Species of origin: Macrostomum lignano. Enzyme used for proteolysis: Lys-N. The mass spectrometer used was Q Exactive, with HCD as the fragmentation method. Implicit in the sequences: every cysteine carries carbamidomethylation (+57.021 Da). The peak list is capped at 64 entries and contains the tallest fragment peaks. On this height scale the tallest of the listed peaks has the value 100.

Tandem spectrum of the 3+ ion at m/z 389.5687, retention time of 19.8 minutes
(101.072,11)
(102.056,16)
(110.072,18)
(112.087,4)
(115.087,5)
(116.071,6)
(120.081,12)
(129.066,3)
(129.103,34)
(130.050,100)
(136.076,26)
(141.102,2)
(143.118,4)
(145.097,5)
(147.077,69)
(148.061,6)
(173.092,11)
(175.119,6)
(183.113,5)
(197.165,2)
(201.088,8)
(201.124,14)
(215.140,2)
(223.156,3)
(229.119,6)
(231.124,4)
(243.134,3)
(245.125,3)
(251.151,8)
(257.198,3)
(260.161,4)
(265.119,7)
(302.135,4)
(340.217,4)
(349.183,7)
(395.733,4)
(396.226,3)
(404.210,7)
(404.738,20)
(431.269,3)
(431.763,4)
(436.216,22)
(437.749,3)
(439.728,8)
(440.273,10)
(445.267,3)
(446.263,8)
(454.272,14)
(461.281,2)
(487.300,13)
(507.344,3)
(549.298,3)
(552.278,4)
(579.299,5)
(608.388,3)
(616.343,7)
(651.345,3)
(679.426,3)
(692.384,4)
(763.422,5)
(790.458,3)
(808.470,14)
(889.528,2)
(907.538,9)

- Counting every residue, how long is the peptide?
  10 residues.

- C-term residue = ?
  Q, that is, glutamine.

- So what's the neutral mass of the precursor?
  The neutral mass is 1165.684 Da, from (m/z − 1.00728) × 3.

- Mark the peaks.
  101.072: immonium Q; 102.056: immonium E; 110.072: immonium H; 129.066: y1-H2O; 129.103: b2^2+; 130.050: y1-NH3; 145.097: internal TA-CO; 147.077: y1; 173.092: internal TA; 201.088: internal AE; 201.124: internal EV-CO; 215.140: internal LT; 223.156: internal HL-CO; 229.119: internal EV; 243.134: y2-NH3; 251.151: internal HL; 257.198: b2; 260.161: y2; 302.135: internal TAE; 340.217: b6^2+; 395.733: b7-H2O^2+; 396.226: b7-NH3^2+; 404.738: b7^2+; 445.267: b8-H2O^2+; 454.272: b8^2+; 507.344: b4; 608.388: b5; 679.426: b6; 790.458: b7-H2O; 808.470: b7; 889.528: b8-H2O; 907.538: b8

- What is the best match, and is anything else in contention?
  KKHLTAEVLQ
Reliability: high, 99%
Other possibilities: none close

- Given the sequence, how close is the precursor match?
  The calculated m/z is 389.5679, so the error is +2.0 ppm.

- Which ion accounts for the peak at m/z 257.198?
  It is b2 at m/z 257.198: the first 2 residues (KK), charge 1+.